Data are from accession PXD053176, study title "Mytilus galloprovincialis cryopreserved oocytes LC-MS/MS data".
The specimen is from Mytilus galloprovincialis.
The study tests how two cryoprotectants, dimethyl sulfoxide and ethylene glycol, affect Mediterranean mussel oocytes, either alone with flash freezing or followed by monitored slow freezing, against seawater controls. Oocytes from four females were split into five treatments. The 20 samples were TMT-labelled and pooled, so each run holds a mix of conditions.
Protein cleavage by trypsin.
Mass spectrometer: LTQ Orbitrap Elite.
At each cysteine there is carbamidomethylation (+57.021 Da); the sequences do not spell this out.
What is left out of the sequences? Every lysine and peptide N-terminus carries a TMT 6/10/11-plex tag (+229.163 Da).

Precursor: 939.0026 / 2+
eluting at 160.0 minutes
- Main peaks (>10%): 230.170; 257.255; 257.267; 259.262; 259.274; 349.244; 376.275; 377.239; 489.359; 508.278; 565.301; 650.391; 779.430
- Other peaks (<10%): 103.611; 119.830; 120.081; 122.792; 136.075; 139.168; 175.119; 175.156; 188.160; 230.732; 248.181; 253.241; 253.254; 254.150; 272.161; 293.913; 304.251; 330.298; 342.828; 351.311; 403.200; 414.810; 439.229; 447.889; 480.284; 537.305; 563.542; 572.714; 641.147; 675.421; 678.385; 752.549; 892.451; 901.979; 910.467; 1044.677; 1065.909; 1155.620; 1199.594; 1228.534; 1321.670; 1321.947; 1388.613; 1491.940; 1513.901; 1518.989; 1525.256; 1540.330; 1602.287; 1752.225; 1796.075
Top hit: FMGITMYEADIK (confidence 0.99)
PTMs: only the fixed ones | Backbone bonds with an ion: 9 of 11 | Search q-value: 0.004 | Observed mass: 1875.991 Da | Termini: one end was not made by the enzyme
Peak assignments:
376.28	y1
489.36	y2
675.42	y4
377.24	b1
508.28	b2
565.30	b3
678.39	b4
779.43	b5
910.47	b6
892.45	b6-H2O
349.24	a1
480.28	a2
537.31	a3
650.39	a4
254.15	int(GIT-H2O)
272.16	int(GIT)
403.20	int(MGIT)
120.08	imm F
136.08	imm Y
230.17	whole tag